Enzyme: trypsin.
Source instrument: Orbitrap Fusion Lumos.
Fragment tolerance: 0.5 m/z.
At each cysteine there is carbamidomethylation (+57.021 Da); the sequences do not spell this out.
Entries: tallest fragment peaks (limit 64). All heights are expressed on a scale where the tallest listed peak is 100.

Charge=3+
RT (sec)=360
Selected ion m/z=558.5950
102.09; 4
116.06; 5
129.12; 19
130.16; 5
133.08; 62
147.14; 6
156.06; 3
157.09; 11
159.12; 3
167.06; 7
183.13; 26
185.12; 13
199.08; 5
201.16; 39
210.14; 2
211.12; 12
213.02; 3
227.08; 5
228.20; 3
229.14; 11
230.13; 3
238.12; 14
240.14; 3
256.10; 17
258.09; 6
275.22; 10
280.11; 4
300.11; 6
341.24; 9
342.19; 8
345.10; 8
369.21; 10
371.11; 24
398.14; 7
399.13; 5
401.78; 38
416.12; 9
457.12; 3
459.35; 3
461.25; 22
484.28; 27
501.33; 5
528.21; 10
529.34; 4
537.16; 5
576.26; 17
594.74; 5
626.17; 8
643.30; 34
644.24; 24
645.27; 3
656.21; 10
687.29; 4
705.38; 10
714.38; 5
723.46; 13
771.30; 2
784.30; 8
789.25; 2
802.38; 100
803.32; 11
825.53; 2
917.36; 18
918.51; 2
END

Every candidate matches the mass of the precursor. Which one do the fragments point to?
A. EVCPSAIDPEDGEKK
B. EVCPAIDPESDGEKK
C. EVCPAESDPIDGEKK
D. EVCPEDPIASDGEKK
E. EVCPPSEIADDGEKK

Candidate A.

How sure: 0.99
Annotated peaks: y7 (802.38), a2 (201.16), y7 2+ (401.78), y12 2+ (643.30), b3-H2O (371.11), y4 (461.25), y1-H2O (129.12), y8 (917.36), y5 (576.26), y13 2+ (723.46), b2-H2O (211.12), y7 M+1 (803.32), b2 (229.14), y6 (705.38), y2 (275.22), y1 (147.14), y11 2+ (594.74), y6-H2O (687.29), a1 (102.09), y8 2+ (459.35), y8 M+1 (918.51)